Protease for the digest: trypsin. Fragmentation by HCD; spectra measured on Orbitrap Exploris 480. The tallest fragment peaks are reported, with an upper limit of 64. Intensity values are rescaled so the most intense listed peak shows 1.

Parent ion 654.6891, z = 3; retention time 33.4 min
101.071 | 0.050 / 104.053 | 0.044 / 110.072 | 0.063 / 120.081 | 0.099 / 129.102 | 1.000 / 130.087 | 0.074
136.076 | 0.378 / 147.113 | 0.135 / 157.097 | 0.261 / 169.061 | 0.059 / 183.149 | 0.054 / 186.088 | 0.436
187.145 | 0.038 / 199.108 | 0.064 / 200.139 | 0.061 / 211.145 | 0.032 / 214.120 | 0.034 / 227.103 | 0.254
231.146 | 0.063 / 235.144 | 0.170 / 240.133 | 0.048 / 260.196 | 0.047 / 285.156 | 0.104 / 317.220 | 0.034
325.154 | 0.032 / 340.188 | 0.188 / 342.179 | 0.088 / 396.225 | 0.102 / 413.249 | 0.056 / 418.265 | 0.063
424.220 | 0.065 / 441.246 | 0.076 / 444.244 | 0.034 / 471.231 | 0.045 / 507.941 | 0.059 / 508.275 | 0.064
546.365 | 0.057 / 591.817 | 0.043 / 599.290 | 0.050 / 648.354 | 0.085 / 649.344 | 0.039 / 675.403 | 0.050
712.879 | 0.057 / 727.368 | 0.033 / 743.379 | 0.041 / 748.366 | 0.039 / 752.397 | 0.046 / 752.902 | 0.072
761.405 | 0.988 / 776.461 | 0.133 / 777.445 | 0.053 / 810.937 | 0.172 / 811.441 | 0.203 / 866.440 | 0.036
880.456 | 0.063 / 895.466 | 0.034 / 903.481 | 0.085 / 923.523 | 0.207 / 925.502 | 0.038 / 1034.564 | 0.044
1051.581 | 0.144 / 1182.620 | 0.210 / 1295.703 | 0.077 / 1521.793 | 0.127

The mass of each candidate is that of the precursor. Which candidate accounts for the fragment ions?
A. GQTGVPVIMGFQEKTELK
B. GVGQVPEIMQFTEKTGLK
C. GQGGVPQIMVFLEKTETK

Result: B, GVGQVPEIMQFTEKTGLK.

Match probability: 99%
Peak assignments:
- a(2), 129.102
- y(13)²⁺, 761.405
- internal-GQ, 186.088
- b(2), 157.097
- internal-PE, 227.103
- y(10), 1182.620
- y(8), 923.523
- y(14)²⁺+i, 811.441
- internal-PEI, 340.188
- y(14)²⁺, 810.937
- y(9), 1051.581
- y(1), 147.113
- y(7), 776.461
- y(13), 1521.793
- internal-VGQ, 285.156
- imm F, 120.081
- b(4), 342.179
- y(16)²⁺, 903.481
- y(11)²⁺, 648.354
- y(11), 1295.703
- b(5), 441.246
- y(1)-NH3, 130.087
- y(13)-NH3²⁺, 752.902
- b(5)-NH3, 424.220
- internal-PE-CO, 199.108
- y(4), 418.265
- y(5), 546.365
- y(12)²⁺, 712.879
- a(5), 413.249
- y(6), 675.403
- imm Q, 101.071
- internal-PEIMQ, 599.290
- y(2), 260.196
- y(13)-H2O²⁺, 752.397
- internal-PEIM, 471.231
- imm M, 104.053
- y(9)-NH3, 1034.564
- y(10)²⁺, 591.817
- b(3), 214.120
- y(3), 317.220
- b(4)-NH3, 325.154